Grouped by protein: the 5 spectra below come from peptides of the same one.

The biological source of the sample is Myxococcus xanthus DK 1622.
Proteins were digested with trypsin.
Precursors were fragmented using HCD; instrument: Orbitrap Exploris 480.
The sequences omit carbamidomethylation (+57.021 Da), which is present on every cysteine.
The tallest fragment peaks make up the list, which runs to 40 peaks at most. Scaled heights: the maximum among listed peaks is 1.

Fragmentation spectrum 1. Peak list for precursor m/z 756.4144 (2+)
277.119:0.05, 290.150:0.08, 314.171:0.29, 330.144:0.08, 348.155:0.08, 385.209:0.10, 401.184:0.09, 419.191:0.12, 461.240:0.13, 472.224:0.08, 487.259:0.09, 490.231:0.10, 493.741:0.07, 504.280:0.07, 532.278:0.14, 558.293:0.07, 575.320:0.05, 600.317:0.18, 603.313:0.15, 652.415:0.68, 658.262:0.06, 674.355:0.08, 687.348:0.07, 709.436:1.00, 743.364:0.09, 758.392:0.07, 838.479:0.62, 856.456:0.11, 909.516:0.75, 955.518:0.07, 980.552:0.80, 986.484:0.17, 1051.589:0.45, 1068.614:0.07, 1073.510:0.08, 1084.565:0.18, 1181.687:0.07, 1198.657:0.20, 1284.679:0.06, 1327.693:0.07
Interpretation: ALEFAAAEGPPALVR
Reliability: 99%
Assignments: internal EF at 277.119, internal FAA at 290.150, b(3)+ at 314.171, internal EFA-H2O at 330.144, internal EFA at 348.155, internal EFAA at 419.191, b(4)+ at 461.240, a(5)+ at 504.280, b(5)+ at 532.278, a(6)+ at 575.320, b(6)+ at 603.313, y(6)+ at 652.415, b(7)+ at 674.355, y(7)+ at 709.436, y(8)+ at 838.479, y(9)+ at 909.516, y(10)+ at 980.552, y(11)+ at 1051.589, y(12)+ at 1198.657, y(13)+ at 1327.693
Another precursor seems to contribute: ARTEGLDLVEISPMASPPVCK (3+), giving y(5)+ at 600.317, y(6)+ at 687.348, b(7)+ at 743.364, y(7)+ at 758.392, b(8)+ at 856.456, b(9)+ at 955.518, y(9)+ at 986.484, y(10)+ at 1073.510, b(10)+ at 1084.565, b(12)+ at 1284.679

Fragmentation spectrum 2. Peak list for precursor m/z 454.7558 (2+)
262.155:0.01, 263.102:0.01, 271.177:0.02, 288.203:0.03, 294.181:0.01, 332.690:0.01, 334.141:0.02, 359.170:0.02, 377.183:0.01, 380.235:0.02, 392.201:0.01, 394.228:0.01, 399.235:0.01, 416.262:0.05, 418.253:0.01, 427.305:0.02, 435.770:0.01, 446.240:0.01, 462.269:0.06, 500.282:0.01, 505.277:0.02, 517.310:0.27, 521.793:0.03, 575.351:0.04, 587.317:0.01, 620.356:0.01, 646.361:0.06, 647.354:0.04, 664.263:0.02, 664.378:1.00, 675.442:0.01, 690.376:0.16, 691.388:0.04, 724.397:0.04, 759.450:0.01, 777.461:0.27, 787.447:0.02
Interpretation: MLFTQLR
Reliability: 99%
Assignments: y(2)-NH3+ at 271.177, y(2)+ at 288.203, y(5)++ at 332.690, internal FTQ-H2O at 359.170, internal FTQ at 377.183, b(3)+ at 392.201, y(3)-NH3+ at 399.235, y(3)+ at 416.262, precursor-NH3++ at 446.240, y(4)-NH3+ at 500.282, y(4)+ at 517.310, y(5)-H2O+ at 646.361, y(5)-NH3+ at 647.354, y(5)+ at 664.378, y(6)-H2O+ at 759.450, y(6)+ at 777.461

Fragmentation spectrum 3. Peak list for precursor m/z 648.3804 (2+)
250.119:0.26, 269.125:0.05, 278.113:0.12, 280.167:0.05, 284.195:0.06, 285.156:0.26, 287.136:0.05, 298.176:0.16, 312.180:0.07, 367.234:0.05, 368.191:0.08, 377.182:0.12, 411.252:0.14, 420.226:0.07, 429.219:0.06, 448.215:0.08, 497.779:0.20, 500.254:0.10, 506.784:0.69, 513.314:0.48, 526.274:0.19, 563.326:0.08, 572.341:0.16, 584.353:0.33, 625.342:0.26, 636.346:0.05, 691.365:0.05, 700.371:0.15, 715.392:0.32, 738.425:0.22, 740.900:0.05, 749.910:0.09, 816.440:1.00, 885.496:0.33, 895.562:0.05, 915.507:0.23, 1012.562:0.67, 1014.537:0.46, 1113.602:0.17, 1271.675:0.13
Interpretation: LGLPVTMAPALGR
Reliability: 99%
Assignments: internal PVT-H2O at 280.167, b(3)+ at 284.195, internal PVT at 298.176, internal GLPV at 367.234, internal PVTM at 429.219, y(10)-H2O++ at 497.779, internal PVTMA at 500.254, y(10)++ at 506.784, y(5)+ at 513.314, y(11)++ at 563.326, y(6)+ at 584.353, y(7)+ at 715.392, y(8)+ at 816.440, y(9)+ at 915.507, y(10)+ at 1012.562

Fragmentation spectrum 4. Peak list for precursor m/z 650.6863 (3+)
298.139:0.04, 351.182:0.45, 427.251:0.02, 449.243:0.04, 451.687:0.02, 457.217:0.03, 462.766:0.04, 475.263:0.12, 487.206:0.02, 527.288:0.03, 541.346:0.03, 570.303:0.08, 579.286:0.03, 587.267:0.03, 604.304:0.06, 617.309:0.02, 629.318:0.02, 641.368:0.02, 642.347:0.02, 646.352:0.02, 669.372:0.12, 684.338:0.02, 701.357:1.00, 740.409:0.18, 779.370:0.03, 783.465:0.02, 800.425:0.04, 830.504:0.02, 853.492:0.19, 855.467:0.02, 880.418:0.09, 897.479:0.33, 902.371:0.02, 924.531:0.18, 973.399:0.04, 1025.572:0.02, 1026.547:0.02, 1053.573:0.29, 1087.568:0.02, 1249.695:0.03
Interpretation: TAFHLVALAEPVPEAQTR
Reliability: 99%
Assignments: internal AEP at 298.139, y(6)++ at 351.182, b(8)++ at 427.251, y(8)++ at 449.243, b(4)+ at 457.217, b(9)++ at 462.766, y(4)+ at 475.263, b(10)++ at 527.288, b(5)+ at 570.303, y(5)+ at 604.304, b(6)+ at 669.372, y(6)+ at 701.357, b(7)+ at 740.409, y(7)+ at 800.425, b(8)+ at 853.492, y(8)+ at 897.479, b(9)+ at 924.531, a(10)+ at 1025.572, b(10)+ at 1053.573, b(12)+ at 1249.695
Another precursor seems to contribute: TGHEDAYQAVTEAFDAAR (3+), giving y(5)+ at 579.286, y(7)+ at 779.370, y(8)+ at 880.418, b(9)+ at 973.399

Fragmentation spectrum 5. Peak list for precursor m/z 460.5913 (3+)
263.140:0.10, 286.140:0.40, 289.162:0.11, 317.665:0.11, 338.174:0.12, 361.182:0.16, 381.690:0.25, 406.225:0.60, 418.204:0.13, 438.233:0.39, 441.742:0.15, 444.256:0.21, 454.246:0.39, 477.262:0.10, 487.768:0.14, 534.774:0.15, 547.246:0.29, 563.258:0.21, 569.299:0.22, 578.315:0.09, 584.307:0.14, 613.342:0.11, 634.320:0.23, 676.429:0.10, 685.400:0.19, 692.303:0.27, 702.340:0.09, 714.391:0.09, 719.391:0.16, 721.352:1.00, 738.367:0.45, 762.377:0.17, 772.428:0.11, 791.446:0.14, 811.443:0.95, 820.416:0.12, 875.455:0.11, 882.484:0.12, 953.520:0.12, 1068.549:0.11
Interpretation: IVVDAAPTSHTLR
Reliability: 99%
Assignments: internal VDA at 286.140, y(7)++ at 406.225, y(8)++ at 441.742, y(9)++ at 477.262, y(10)++ at 534.774, y(11)++ at 584.307, y(5)+ at 613.342, y(6)+ at 714.391, y(7)+ at 811.443, y(8)+ at 882.484, y(9)+ at 953.520, y(10)+ at 1068.549

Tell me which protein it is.
arsenite-transporting ATPase (MXAN_4041, Q1D553).

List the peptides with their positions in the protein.
IVVDAAPTSHTLR (142-154), TAFHLVALAEPVPEAQTR (216-233), MLFTQLR (234-240), ALEFAAAEGPPALVR (317-331), LGLPVTMAPALGR (615-627).

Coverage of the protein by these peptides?
10% of the sequence (66 out of 655 residues).